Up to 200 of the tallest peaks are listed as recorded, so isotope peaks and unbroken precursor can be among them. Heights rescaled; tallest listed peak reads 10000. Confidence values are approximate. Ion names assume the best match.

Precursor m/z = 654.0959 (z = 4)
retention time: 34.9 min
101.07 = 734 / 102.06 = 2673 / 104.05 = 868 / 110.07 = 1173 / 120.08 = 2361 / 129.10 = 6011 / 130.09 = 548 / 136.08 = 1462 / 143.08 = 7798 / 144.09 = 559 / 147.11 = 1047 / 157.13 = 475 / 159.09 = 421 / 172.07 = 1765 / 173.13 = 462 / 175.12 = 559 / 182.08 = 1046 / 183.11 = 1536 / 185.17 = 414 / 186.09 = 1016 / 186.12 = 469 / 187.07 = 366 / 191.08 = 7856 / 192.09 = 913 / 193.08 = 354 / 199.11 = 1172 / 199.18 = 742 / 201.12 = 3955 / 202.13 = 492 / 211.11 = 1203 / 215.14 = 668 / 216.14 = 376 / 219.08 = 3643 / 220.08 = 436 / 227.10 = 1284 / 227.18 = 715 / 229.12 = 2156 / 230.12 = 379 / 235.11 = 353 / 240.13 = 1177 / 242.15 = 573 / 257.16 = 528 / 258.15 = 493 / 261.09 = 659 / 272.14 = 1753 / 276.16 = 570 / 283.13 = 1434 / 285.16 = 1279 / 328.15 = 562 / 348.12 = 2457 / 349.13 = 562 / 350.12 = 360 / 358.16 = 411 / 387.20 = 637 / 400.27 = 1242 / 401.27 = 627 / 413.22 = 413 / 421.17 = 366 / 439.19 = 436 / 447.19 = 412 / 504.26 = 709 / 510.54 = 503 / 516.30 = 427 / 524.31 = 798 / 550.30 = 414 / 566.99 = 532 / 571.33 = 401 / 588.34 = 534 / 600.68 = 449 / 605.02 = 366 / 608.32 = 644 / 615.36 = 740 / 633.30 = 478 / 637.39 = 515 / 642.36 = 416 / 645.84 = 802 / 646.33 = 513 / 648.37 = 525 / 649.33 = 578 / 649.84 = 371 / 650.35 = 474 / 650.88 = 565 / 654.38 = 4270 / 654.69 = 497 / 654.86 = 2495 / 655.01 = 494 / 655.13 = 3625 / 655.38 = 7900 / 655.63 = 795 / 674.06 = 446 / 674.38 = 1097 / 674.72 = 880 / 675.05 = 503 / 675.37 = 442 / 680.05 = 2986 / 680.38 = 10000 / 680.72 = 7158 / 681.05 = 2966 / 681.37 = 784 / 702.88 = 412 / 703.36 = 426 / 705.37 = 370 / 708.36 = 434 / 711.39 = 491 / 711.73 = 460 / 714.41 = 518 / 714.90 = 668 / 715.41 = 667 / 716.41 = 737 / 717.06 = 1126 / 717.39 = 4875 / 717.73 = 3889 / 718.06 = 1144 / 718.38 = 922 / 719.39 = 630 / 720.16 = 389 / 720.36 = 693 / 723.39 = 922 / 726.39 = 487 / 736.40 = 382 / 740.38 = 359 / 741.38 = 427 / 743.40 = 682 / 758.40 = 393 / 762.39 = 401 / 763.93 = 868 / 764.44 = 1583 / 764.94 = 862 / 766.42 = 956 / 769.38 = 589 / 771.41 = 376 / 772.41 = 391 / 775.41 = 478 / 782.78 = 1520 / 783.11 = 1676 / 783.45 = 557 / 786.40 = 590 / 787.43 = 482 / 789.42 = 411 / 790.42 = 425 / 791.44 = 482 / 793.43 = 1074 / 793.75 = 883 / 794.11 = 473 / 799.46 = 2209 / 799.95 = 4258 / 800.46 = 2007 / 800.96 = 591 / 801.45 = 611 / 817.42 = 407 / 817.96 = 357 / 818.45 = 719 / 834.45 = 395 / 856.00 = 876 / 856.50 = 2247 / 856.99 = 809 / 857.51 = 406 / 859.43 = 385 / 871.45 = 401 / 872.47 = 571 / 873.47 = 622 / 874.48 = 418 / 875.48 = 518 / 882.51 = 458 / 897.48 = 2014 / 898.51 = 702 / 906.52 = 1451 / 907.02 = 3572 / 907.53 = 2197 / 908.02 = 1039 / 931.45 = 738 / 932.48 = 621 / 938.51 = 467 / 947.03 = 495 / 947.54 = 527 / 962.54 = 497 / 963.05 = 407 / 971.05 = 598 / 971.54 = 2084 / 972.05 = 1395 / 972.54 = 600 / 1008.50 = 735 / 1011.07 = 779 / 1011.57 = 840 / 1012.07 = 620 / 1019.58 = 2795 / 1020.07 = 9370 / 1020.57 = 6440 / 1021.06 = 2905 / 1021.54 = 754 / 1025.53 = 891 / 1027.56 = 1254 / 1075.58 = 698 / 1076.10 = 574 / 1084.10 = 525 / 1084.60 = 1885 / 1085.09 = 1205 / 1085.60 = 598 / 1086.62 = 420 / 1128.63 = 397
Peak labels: 147.11 (y1 +K), 276.16 (y2 +E), 633.30 (y5 +NNE), 817.42 (y7 +AL), 931.45 (y8 +N), 714.41 (y12++), 763.93 (y13++ +V), 799.46 (y14++ +A), 856.00 (y15++ +L), 906.52 (y16++ +T), 971.05 (y17++ +E), 1019.58 (y18++ +P), 680.05 (y18+++), 1084.10 (y19++ +E), 219.08 (b2 +SM), 348.12 (b3 +E), 447.19 (b4 +V), 129.10 (y1-H2O), 130.09 (y1-NH3), 258.15 (y2-H2O), 962.54 (y17-NH3++), 1011.07 (y18-NH3++), 1075.58 (y19-NH3++), 191.08 (a2), 649.84 (p-NH3++++), 285.16 (internal VNA), 358.16 (internal EVE), 102.06 (Imm-E), 104.05 (Imm-M), 192.09 (a2 isotope), 220.08 (b2 isotope), 349.13 (b3 isotope), 799.95 (y14++ isotope), 800.46 (y14++ 2nd isotope), 800.96 (y14++ 3rd isotope), 1011.57 (y18-NH3++ isotope), 1012.07 (y18-NH3++ 2nd isotope)
Hits: {"SMEVEPETLAVLRKVNALNNEEK": "near certain"}
Modified residues: none
Chemical formula: C111H189N31O39S
Theoretical neutral mass: 2612.3480 Da
Precursor mass error: +2.5 ppm
Bonds covered: 15 of 22
Source protein: site-specific DNA-methyltransferase (adenine-specific) (Amuc_1915, B2UNL2)
Position in protein: 716-738
Taxon: Akkermansia muciniphila
Precursor neutral mass: 2612.354 Da

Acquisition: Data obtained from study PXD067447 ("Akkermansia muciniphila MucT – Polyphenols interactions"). Sample origin: Akkermansia muciniphila ATCC BAA-835. The protease used was trypsin. The instrument was Orbitrap Exploris 480, and the fragmentation method was HCD.